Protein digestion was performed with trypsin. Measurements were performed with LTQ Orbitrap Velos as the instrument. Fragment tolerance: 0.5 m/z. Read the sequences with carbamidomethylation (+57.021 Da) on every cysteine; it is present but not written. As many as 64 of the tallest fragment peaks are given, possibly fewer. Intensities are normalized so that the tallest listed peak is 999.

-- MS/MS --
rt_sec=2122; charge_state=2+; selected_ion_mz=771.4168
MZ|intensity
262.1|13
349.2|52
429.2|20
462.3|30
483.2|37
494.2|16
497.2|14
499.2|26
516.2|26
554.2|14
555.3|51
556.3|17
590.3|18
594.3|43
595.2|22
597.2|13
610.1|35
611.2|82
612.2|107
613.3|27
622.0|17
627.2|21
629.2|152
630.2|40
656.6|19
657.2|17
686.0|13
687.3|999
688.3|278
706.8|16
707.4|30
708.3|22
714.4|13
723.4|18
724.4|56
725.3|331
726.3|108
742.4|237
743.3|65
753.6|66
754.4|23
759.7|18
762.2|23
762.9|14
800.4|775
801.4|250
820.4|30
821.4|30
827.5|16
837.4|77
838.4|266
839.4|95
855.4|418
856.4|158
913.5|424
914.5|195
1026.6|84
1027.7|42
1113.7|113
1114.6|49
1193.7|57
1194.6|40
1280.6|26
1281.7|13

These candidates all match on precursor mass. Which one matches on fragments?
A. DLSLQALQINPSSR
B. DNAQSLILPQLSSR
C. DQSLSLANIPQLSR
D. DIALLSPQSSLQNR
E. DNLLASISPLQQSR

B: DNAQSLILPQLSSR. Matched b and y ions per candidate: 9 for A, 17 for B, 3 for C, 4 for D and 3 for E.

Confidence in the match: 99%
Explained peaks: y2 (262.1); y3 (349.2); b4 (429.2); y4 (462.3); b5-NH3 (499.2); b5 (516.2); y5 (590.3); b6-H2O (611.2); b6-NH3 (612.2); b6-NH3 iso1 (613.3); b6 (629.2); b6 iso1 (630.2); y6 (687.3); y6 iso1 (688.3); b7-H2O (724.4); b7-NH3 (725.3); b7-NH3 iso1 (726.3); b7 (742.4); b7 iso1 (743.3); y7 (800.4); y7 iso1 (801.4); b8-H2O (837.4); b8-NH3 (838.4); b8-NH3 iso1 (839.4); b8 (855.4); b8 iso1 (856.4); y8 (913.5); y8 iso1 (914.5); y9 (1026.6); y9 iso1 (1027.7); y10 (1113.7); y10 iso1 (1114.6); b11 (1193.7); b11 iso1 (1194.6); b12 (1280.6); b12 iso1 (1281.7)